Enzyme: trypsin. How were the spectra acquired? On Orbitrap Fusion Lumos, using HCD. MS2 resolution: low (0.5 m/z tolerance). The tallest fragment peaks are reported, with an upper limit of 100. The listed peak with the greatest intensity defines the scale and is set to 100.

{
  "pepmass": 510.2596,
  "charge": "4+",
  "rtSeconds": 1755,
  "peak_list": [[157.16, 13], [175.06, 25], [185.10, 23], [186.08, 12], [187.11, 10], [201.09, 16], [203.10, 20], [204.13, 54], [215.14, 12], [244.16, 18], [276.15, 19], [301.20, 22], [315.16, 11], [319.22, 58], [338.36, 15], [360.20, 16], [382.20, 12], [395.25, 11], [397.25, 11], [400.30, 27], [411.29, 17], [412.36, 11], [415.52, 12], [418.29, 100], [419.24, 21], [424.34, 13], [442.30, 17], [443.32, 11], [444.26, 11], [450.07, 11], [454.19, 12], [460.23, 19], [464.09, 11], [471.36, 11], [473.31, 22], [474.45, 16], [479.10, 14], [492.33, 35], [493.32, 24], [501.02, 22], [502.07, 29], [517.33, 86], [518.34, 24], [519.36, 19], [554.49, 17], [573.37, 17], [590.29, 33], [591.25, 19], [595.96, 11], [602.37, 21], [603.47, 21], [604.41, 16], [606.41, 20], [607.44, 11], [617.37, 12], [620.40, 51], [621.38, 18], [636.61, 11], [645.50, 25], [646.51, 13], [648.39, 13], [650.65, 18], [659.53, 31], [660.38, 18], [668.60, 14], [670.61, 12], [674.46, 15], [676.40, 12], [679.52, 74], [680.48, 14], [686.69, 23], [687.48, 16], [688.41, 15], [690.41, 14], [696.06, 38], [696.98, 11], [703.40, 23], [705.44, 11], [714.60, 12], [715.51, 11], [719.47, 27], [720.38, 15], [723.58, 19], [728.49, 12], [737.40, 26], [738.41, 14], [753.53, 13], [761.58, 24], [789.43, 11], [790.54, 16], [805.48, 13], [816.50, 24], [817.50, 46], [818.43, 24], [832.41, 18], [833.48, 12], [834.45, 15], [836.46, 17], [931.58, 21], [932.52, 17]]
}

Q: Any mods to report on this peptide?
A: No modifications to list.

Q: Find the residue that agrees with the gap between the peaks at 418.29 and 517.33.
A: Gap 99.04: valine (V), residue mass 99.07.

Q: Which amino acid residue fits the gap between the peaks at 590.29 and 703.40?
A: The residue mass of leucine or isoleucine (L/I) is 113.08, which matches the gap of 113.11.

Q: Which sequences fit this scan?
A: FKQDAIEVKDDTMVVDGK, probability 99%

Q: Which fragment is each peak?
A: {"204.13": "y(2)", "276.15": "b(2)", "301.20": "y(3)-H2O", "319.22": "y(3)", "418.29": "y(4)", "419.24": "y(4) isotope", "517.33": "y(5)", "518.34": "y(5) isotope", "554.49": "y(10)++", "590.29": "b(5)", "645.50": "b(11)++", "648.39": "y(6)", "659.53": "y(12)-H2O++", "668.60": "y(12)++", "696.06": "b(12)++", "703.40": "b(6)", "761.58": "b(13)++", "832.41": "b(7)", "833.48": "b(7) isotope", "931.58": "b(8)"}

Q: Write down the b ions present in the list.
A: b2, b5, b6, b7, b8, b11, b12 and b13.

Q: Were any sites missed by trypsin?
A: 2 left uncut: after K2 and K9.